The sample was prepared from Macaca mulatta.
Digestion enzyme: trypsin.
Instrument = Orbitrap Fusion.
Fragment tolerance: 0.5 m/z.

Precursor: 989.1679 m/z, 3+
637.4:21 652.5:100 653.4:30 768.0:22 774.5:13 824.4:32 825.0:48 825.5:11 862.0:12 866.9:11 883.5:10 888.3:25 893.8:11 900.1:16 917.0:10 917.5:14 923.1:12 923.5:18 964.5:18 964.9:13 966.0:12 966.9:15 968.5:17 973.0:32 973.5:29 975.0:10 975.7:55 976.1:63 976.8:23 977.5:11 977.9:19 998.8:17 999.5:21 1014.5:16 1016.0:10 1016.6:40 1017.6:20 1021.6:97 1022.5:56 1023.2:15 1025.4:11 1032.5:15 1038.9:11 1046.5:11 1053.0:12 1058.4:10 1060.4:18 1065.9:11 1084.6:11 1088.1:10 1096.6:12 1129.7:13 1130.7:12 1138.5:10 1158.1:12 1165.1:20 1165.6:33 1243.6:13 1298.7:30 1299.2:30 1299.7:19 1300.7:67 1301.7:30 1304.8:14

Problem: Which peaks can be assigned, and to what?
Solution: 637.4 y6+; 774.5 y7+ +H; 888.3 y8+ +N; 1016.6 y9+ +Q; 1129.7 y10+ +I; 1243.6 y11+ +N; 1300.7 y12+ +G; 973.0 y18++; 652.5 b3+ +(+304.21)-TFV; 1021.6 b7+; 1304.8 b10+ +PGE; 862.0 b14++; 975.7 b16++ +NI; 1096.6 b18++ +QN; 1165.1 b19++ +H; 1298.7 b22++ +PGL; 999.5 y9-NH3+; 653.4 b3+ isotope; 1017.6 y9+ isotope; 1022.5 b7+ isotope; 1130.7 y10+ isotope; 1301.7 y12+ isotope

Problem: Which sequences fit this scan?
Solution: (+304.21)-TFVPGSQPGEFTLGNIQNHPGLTSY (0.99)

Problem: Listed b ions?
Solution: b3, b7, b10, b14, b16, b18, b19 and b22.

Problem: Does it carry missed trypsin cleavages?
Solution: Count: 0.

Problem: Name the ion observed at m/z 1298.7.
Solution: The peak at m/z 1298.7 belongs to b22++, i.e. the first 22 residues (TFVPGSQPGEFTLGNIQNHPGL), charge 2+.